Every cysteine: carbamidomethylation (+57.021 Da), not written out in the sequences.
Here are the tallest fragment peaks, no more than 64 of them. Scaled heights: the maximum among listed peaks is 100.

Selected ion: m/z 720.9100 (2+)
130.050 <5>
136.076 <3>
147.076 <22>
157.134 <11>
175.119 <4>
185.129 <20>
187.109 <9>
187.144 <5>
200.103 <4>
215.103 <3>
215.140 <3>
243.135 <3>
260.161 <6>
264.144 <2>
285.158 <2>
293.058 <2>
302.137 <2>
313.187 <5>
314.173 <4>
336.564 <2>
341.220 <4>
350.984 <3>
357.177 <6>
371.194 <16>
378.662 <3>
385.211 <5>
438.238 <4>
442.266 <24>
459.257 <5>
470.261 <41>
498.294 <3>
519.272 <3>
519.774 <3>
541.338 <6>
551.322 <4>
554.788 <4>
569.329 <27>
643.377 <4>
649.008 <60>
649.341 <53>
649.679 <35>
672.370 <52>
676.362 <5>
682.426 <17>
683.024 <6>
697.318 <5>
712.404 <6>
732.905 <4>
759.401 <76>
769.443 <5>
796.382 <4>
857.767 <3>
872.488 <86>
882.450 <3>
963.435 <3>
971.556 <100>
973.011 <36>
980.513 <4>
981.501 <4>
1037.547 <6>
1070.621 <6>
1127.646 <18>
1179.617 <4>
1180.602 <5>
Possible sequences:
1. ALEGVVLSPSLEAR: confident, 99%
Modified residues: none
Elemental formula: C63H109N17O21
Share of listed intensity explained: 57%
Protein match: ATPase family AAA domain-containing protein 3A (ATAD3A, Q9NVI7)
Measured neutral mass: 1439.805 Da
Order not shown by the fragments: A1-L2, P9-A13
Interpreted peaks: y9 = 971.556, y8 = 872.488, y7 = 759.401, y6 = 672.370, b5 = 470.261, b6 = 569.329, a5 = 442.266, b2 = 185.129, y11 = 1127.646, b4 = 371.194, a2 = 157.134, y10 = 1070.621, a6 = 541.338, b8 = 769.443, internal EGVV = 385.211, b3 = 314.173, y1 = 175.119, b6-H2O = 551.322, internal LE = 243.135, internal LE-CO = 215.140

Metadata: Origin (species): Homo sapiens. Fragmented by HCD.